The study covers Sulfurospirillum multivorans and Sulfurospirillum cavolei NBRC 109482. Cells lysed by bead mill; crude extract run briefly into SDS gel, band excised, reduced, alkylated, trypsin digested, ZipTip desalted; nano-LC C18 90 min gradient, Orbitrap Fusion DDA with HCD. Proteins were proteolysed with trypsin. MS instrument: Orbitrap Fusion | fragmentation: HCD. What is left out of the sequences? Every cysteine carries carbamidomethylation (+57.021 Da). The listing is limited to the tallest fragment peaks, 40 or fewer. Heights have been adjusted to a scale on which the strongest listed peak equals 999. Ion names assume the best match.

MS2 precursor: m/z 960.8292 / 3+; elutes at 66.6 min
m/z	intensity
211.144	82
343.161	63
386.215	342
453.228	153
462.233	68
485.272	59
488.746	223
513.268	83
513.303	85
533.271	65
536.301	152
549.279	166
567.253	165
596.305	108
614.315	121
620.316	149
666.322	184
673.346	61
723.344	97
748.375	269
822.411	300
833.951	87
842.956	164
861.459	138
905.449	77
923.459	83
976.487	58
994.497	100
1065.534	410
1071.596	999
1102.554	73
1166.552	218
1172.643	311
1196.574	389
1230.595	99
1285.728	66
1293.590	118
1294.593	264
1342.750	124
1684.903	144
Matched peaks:
m/z 386.215: y3 +PNR
m/z 549.279: y4 +Y
m/z 620.316: y5 +A
m/z 748.375: y6 +Q
m/z 861.459: y7 +I
m/z 1071.596: y9 +PL
m/z 536.301: y9++
m/z 1172.643: y10 +T
m/z 1285.728: y11 +L
m/z 1342.750: y12 +G
m/z 1684.903: y16
m/z 842.956: y16++
m/z 567.253: b5
m/z 666.322: b6 +V
m/z 723.344: b7 +G
m/z 822.411: b8 +V
m/z 923.459: b9 +T
m/z 462.233: b9++
m/z 994.497: b10 +A
m/z 1065.534: b11 +A
m/z 533.271: b11++
m/z 1196.574: b12 +M
m/z 905.449: b19++
m/z 833.951: y16-H2O++
m/z 453.228: b9-H2O++
m/z 976.487: b10-H2O
m/z 488.746: b10-H2O++
m/z 211.144: PL internal
m/z 343.161: PSGT internal
m/z 513.268: PSGTGL internal
Leading candidate: THDNVVGVTAAMPSGTGLTPLIQAYPNR, probability 99%
Mods: none | Theoretical neutral mass: 2879.4600 Da | Mass error: +2.0 ppm | Cleavages seen: 17 of 27 | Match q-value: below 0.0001 | From protein: 1-deoxy-D-xylulose-5-phosphate synthase (dxs, A0AA86AJA6) | Protein positions: 320-347 | Organism: Sulfurospirillum multivorans | Observed mass: 2879.466 Da | Residues the ladder does not order: T1-V5, P13-T16, P20-L21, P26-R28